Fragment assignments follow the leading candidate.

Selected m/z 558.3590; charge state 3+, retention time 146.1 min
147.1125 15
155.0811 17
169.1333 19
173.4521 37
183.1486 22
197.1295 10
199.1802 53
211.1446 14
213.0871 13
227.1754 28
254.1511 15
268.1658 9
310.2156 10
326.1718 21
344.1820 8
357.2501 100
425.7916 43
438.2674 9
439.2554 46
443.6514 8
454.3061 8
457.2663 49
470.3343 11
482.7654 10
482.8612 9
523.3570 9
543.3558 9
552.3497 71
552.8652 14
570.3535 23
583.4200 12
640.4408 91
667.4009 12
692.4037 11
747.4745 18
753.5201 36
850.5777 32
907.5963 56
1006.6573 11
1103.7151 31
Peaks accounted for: y1 = 147.1125 | y3 = 357.2501 | y4 = 470.3343 | y5 = 583.4200 | y6 = 640.4408 | y7 = 753.5201 | y8 = 850.5777 | y8^2+ = 425.7916 | y9 = 907.5963 | y9^2+ = 454.3061 | y10 = 1006.6573 | y11 = 1103.7151 | b2 = 227.1754 | b4 = 457.2663 | b5 = 570.3535 | b6 = 667.4009 | b4-H2O = 439.2554 | a2 = 199.1802 | prec-H2O^3+ = 552.3497 | internal GP = 155.0811 | internal PV-CO = 169.1333 | internal IP-CO = 183.1486 | internal PV = 197.1295 | internal IP = 211.1446 | internal PVG = 254.1511 | internal GPL = 268.1658 | internal IET-H2O = 326.1718 | internal IET = 344.1820
Best hit: IIETIPVGPLGLIPLK
Est. probability: 0.99
Modified residues: none
Calculated mass: 1672.0539 Da
Error: +0.8 ppm
Explained intensity: 85%
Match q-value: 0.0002

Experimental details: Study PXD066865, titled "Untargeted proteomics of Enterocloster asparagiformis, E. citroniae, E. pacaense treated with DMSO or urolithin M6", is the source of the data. Digestion: trypsin. Tandem mass spectra were obtained on Orbitrap Fusion.